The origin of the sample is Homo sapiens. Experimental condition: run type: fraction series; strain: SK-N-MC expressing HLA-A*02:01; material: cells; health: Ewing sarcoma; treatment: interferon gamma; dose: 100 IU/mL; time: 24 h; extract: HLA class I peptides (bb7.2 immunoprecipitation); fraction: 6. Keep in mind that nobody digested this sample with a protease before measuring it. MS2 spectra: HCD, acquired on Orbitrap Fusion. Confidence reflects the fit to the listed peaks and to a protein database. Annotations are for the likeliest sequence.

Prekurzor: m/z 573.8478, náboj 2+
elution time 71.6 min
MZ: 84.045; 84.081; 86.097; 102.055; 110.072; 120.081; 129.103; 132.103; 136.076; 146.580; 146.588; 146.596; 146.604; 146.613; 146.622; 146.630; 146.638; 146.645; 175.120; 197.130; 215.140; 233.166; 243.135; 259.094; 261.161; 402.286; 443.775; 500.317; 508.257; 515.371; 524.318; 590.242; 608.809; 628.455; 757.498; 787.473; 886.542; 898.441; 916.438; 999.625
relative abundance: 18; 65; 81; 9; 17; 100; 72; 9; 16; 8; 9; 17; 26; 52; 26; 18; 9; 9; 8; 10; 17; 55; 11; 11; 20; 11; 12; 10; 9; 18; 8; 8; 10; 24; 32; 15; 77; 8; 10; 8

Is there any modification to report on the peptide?
No, none to report.

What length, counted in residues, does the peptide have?
The peptide has 9 residues.

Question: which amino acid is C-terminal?
That is valine (V).

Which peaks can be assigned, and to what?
{"120.081": "imm(F)", "86.097": "imm(L/I)", "886.542": "y7", "84.081": "imm(K-NH3)", "233.166": "a2", "757.498": "y6", "628.455": "y5", "261.161": "b2", "515.371": "y4", "84.045": "imm(E-H2O)", "215.140": "int LE-CO", "443.775": "y7++", "402.286": "y3", "243.135": "int LE", "259.094": "int EE", "500.317": "y8++", "102.055": "imm(E)", "999.625": "y8"}

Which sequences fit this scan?
FLEEIIKRV, 99%

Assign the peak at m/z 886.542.
It is y7 at m/z 886.542: the last 7 residues (EEIIKRV), charge 1+.

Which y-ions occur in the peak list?
y3, y4, y5, y6, y7 and y8.

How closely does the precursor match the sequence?
By calculation the m/z is 573.8477, which means an error of +0.2 ppm.